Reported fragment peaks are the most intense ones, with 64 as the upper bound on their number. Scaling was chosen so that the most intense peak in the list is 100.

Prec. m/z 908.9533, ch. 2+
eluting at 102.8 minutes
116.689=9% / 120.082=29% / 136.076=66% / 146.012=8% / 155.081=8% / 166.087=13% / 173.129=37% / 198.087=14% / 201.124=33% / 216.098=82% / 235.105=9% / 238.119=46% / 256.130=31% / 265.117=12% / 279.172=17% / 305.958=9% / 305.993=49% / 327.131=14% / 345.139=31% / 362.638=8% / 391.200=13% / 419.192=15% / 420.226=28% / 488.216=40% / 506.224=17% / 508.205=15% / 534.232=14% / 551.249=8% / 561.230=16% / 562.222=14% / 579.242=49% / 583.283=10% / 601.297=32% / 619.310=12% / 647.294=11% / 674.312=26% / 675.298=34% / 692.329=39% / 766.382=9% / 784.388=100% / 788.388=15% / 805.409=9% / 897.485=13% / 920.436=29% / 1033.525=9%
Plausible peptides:
1) NTEYALIDLPGTYSLF (99%)
Share of listed intensity explained: 78%
Bond coverage: 10 of 15
Species: Clostridioides difficile
Precursor neutral mass: 1815.892 Da
Order not fixed by the main ion series: N1-T2, P10-S14
Fragment matches: 120.082: Imm-F, 136.076: Imm-Y, 155.081: int PG, 166.087: y1, 173.129: int SL-CO, 198.087: b2-H2O, 201.124: int SL, 216.098: b2, 238.119: int PGT-H2O, 256.130: int PGT, 265.117: int TY, 279.172: y2, 327.131: b3-H2O, 345.139: b3, 419.192: int PGTY, 506.224: int PGTYS, 508.205: b4, 551.249: a5, 561.230: b5-H2O, 562.222: b5-NH3, 579.242: b5, 619.310: int PGTYSL, 674.312: b6-H2O, 675.298: b6-NH3, 692.329: b6, 766.382: y7-H2O, 784.388: y7, 788.388: b7-NH3, 805.409: b7, 897.485: y8, 920.436: b8, 1033.525: b9

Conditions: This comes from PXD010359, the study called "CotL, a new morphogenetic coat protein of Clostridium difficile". Species sampled: Clostridioides difficile 630. Conditions of this sample: strain: 630; material: spores; extract: total spore proteins, urea 8 M. Digestion enzyme: trypsin. For these measurements the instrument was Q Exactive HF and fragmentation was done by HCD.